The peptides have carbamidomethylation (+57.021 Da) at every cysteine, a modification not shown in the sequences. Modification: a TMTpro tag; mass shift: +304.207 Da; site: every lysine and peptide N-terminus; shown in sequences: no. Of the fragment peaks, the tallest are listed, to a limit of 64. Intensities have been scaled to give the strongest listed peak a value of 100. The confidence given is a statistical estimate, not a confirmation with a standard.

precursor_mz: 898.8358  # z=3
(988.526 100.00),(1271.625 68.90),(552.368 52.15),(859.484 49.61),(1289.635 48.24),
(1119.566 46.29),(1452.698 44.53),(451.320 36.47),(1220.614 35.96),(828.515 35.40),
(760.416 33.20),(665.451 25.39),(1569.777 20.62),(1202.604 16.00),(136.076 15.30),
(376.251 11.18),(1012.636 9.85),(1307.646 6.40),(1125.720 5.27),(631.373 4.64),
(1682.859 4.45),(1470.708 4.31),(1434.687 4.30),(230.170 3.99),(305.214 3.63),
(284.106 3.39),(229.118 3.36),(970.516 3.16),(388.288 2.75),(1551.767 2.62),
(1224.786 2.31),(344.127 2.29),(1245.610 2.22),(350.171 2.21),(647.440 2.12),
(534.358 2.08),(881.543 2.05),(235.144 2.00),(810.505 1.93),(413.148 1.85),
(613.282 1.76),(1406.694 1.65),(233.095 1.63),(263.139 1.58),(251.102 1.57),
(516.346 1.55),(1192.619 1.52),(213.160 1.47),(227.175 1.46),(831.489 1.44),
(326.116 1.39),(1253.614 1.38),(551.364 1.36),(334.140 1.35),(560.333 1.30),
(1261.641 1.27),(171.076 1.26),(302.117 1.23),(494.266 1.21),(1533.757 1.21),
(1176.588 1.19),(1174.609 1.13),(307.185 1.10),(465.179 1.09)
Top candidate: APSAEVEMTSYVLLAYLTK
Confidence: confident, 99%
Modifications: only the fixed ones
Elemental formula: C111[13C]14H202N22[15N]4O36S
Calculated mass: 2693.4847 Da
Precursor error: +0.3 ppm
From protein: Alpha-2-macroglobulin-like (LOC103050261, A0A9F5JDR1)
Residues: 958-976
Neutral mass: 2693.486 Da
What each peak is:
451.320 y1
552.368 y2
665.451 y3
828.515 y4
1012.636 y6
1125.720 y7
1224.786 y8
376.251 b1
560.333 b3
631.373 b4
760.416 b5
859.484 b6
988.526 b7
1119.566 b8
1220.614 b9
1307.646 b10
1470.708 b11
1569.777 b12
1682.859 b13
534.358 y2-H2O
647.440 y3-H2O
810.505 y4-H2O
881.543 y5-H2O
970.516 b7-H2O
1202.604 b9-H2O
1289.635 b10-H2O
1452.698 b11-H2O
1551.767 b12-H2O
831.489 a6
1192.619 a9
213.160 VL internal
227.175 LL internal
229.118 EV internal
233.095 MT internal
235.144 YV-CO internal
251.102 SY internal
263.139 YV internal
350.171 SYV internal
613.282 PSAEVE internal
136.076 imm. Y
305.214 intact tag

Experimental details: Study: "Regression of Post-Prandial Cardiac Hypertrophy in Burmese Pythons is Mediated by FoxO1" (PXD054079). The sample was prepared from Python bivittatus. Experimental condition: material: heart ventricle tissue; mixed: pooled feeding timepoints (TMT multiplex). The protease here was trypsin. Tandem mass spectra were obtained on Q Exactive HF-X. These are deconvoluted peaks, so an ion of higher charge, the precursor included, can appear at its 1+ m/z.